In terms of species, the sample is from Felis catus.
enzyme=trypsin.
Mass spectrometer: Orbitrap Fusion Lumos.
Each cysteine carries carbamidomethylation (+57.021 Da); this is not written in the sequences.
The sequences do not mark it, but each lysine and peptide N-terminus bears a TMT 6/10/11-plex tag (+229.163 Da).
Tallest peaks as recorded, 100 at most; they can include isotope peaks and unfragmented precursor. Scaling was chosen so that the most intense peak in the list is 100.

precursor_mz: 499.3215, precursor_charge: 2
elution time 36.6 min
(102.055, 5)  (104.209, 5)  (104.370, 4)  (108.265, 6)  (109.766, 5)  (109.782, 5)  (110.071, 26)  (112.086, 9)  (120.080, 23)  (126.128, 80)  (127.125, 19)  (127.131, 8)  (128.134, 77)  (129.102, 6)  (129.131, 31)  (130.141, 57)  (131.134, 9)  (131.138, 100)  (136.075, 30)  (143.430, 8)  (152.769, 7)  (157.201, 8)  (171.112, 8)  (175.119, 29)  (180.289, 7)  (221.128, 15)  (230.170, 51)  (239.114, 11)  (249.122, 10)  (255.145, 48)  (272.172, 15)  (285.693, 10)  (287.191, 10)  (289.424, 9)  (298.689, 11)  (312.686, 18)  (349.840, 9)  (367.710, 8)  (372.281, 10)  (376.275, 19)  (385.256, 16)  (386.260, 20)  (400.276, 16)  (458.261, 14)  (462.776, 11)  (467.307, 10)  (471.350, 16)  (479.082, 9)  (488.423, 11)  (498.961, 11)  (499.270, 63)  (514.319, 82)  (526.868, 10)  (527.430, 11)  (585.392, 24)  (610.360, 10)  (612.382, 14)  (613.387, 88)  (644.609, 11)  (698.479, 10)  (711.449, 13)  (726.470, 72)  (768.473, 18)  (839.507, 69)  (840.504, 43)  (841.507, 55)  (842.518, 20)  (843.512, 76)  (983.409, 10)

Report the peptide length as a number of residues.
Its length is 7 residues.

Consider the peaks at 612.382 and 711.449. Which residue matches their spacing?
Between the peaks lies a gap of 99.067, matching valine (V), for which the residue mass is 99.068.

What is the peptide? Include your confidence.
GVQVLPR
Confidence: 0.99

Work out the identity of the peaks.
{"175.119": "y1", "272.172": "y2", "385.256": "y3", "612.382": "y5", "711.449": "y6", "287.191": "b1", "386.260": "b2", "514.319": "b3", "613.387": "b4", "726.470": "b5", "255.145": "y2-17", "585.392": "a4", "698.479": "a5", "112.086": "imm. R-17", "230.170": "tag ion", "126.128": "tag reporter", "127.125": "tag reporter", "127.131": "tag reporter", "128.134": "tag reporter", "129.131": "tag reporter", "130.141": "tag reporter", "131.134": "tag reporter", "131.138": "tag reporter"}

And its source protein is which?
MoaB/Mog domain-containing protein (GPHN, A0ABI8A6I7), residues 301 to 307.

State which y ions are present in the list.
y1, y2, y3, y5 and y6.

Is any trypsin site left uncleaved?
Zero missed sites.

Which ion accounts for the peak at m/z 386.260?
The peak at m/z 386.260 is b2: the first 2 residues (GV), charge 1+.